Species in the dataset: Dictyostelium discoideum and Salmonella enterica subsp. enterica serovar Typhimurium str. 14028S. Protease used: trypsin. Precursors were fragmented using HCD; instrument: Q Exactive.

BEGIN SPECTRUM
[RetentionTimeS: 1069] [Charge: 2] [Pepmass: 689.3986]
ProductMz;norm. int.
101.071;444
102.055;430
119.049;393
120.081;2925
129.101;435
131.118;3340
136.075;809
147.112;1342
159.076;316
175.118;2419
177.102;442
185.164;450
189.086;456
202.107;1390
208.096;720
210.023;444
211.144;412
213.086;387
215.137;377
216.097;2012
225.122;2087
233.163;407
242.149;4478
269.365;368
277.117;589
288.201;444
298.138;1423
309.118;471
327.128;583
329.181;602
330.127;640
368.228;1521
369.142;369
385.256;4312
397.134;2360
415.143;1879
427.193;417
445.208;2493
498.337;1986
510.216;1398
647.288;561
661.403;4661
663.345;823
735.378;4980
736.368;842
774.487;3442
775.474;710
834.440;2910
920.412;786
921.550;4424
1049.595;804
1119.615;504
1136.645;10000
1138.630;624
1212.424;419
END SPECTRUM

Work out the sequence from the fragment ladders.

At charge 2+, a precursor m/z of 689.3986 gives a neutral mass of 1376.783 Da.

Series: y; read from: C-terminus; start: water plus a proton (19.018):
y1 175.118: +156.100 = R
y2 288.201: +113.083 = L/I
y3 385.256: +97.055 = P
y4 498.337: +113.081 = L/I
y5 661.403: +163.066 = Y
y6 774.487: +113.084 = L/I
y7 921.550: +147.063 = F
y8 1049.595: +128.045 = Q
y9 1136.645: +87.050 = S
The whole peptide (MH+) lies 241.14 above the last y ion, matching possibly L/I + Q

b series, reading in from the N-terminus, initial value a proton (1.007):
b2 242.149: +241.142 = possibly L/I + Q
b3 329.181: +87.032 = S

Putting the steps together: <241.142>SQFLYLPLR. This is not a full sequence. I and L are not distinguished.

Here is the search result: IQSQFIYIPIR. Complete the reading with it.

IQ accounts for the 241.142 gap (calc. 241.143).
Whole peptide: calculated 1376.782 Da, measured 1376.783.

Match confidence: almost certain
Marked peaks: 101.07: immonium Q, 120.08: immonium F, 136.08: immonium Y, 175.12: y1, 211.14: int IP, 216.10: int QS, 225.12: b2-NH3, 242.15: b2, 288.20: y2, 329.18: b3, 368.23: y3-NH3, 385.26: y3, 498.34: y4, 661.40: y5, 774.49: y6, 921.55: y7, 1049.60: y8, 1119.62: y9-NH3, 1136.65: y9